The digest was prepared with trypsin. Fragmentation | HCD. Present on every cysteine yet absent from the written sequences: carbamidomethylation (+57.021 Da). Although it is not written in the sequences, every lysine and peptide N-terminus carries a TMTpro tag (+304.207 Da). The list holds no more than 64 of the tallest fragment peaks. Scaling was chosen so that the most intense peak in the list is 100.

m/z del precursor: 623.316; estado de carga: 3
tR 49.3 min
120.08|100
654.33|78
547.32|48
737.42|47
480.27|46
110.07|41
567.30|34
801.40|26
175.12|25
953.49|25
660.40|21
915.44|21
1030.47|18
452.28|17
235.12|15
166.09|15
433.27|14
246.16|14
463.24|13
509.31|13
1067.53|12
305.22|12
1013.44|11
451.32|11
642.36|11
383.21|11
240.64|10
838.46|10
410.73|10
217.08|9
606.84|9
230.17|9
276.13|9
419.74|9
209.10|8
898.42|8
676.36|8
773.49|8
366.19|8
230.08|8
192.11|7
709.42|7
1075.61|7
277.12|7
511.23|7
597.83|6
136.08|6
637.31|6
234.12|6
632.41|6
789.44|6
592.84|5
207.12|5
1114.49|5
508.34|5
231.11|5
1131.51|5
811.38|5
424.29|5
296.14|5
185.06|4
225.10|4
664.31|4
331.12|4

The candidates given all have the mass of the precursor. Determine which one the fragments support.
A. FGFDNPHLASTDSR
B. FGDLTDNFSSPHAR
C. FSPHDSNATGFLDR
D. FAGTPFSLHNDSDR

Select B (FGDLTDNFSSPHAR).

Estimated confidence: 99%
Peak annotations:
| m/z | ion |
|---|---|
| 120.08 | imm F |
| 654.33 | y6 |
| 737.42 | b4 |
| 480.27 | y4 |
| 110.07 | imm H |
| 567.30 | y5 |
| 801.40 | y7 |
| 175.12 | y1 |
| 953.49 | b6 |
| 915.44 | y8 |
| 1030.47 | y9 |
| 452.28 | b1 |
| 235.12 | int(PH) |
| 246.16 | y2 |
| 463.24 | y4-NH3 |
| 509.31 | b2 |
| 1067.53 | b7 |
| 305.22 | whole tag |
| 1013.44 | y9-NH3 |
| 383.21 | y3 |
| 240.64 | y4²⁺ |
| 838.46 | b5 |
| 217.08 | int(TD) |
| 209.10 | int(HA) |
| 898.42 | y8-NH3 |
| 366.19 | y3-NH3 |
| 230.08 | int(DN) |
| 192.11 | y3²⁺ |
| 709.42 | a4 |
| 637.31 | y6-NH3 |
| 207.12 | int(PH-CO) |
| 1114.49 | y10-NH3 |
| 1131.51 | y10 |
| 424.29 | a1 |
| 331.12 | int(TDN) |